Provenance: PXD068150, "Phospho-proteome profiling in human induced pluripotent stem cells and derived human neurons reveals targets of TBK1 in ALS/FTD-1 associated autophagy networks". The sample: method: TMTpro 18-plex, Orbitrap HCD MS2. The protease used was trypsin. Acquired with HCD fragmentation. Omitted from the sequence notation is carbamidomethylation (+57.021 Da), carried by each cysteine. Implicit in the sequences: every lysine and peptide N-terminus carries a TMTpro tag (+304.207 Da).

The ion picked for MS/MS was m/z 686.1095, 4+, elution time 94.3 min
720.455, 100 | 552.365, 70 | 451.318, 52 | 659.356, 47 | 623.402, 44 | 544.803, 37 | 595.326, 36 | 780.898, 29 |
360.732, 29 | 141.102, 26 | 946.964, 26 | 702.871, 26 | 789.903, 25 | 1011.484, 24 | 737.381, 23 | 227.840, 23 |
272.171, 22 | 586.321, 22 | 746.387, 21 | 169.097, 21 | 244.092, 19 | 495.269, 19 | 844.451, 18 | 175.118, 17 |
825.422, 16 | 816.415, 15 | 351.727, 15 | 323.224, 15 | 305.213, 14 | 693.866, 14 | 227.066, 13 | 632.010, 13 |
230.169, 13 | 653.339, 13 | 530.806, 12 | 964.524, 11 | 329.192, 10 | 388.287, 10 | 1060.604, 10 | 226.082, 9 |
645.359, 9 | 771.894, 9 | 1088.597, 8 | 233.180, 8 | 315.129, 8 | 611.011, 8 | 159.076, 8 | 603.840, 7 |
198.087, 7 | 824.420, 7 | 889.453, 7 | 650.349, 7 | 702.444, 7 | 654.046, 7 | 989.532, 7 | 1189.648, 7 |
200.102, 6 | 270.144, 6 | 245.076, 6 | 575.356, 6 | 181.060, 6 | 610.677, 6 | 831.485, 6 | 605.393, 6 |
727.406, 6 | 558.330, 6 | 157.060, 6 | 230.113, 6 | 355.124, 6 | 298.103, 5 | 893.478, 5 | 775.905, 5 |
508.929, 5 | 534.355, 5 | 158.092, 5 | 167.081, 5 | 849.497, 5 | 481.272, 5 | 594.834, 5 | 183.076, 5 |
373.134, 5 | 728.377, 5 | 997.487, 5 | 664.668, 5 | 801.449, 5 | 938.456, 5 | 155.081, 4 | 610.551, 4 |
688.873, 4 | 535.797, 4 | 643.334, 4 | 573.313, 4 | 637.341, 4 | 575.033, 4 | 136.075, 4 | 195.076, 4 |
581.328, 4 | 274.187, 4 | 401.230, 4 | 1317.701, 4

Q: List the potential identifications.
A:
1. RNPETSVTQSSSAQDEPATK (0.99)

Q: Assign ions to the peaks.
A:
ion	m/z
internal PA-CO	141.10
internal SA	159.08
internal PA	169.10
internal AQ	200.10
internal DE-H2O	227.07
internal TQ	230.11
internal QD	244.09
internal DE	245.08
internal PAT	270.14
intact tag	305.21
internal AQD	315.13
y4-H2O++	351.73
internal QDE-H2O	355.12
y4++	360.73
internal QDE	373.13
b4++	401.23
y1	451.32
b6++	495.27
y2-H2O	534.36
b7-H2O++	535.80
b7++	544.80
y2	552.37
b2-NH3	558.33
y8-H2O++	573.31
b2	575.36
b8-H2O++	586.32
b8++	595.33
y3-H2O	605.39
y3	623.40
b9-H2O++	650.35
b9++	659.36
b10-H2O++	693.87
y4-H2O	702.44
b10++	702.87
y4	720.46
b11-H2O++	737.38
b11++	746.39
b12-H2O++	780.90
b12++	789.90
b4	801.45
b13-H2O++	816.42
b13++	825.42
y5-H2O	831.49
y5	849.50
b14++	889.45
b15-NH3++	938.46
b15++	946.96
y6	964.52
b6	989.53
b16++	1011.48
a7	1060.60
b7	1088.60
b8	1189.65
b9	1317.70

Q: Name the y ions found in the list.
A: y1, y2, y3, y4, y5 and y6.

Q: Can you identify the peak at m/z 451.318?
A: m/z: 451.318 | Ion: y1 | Description: the last residue (K), charge 1+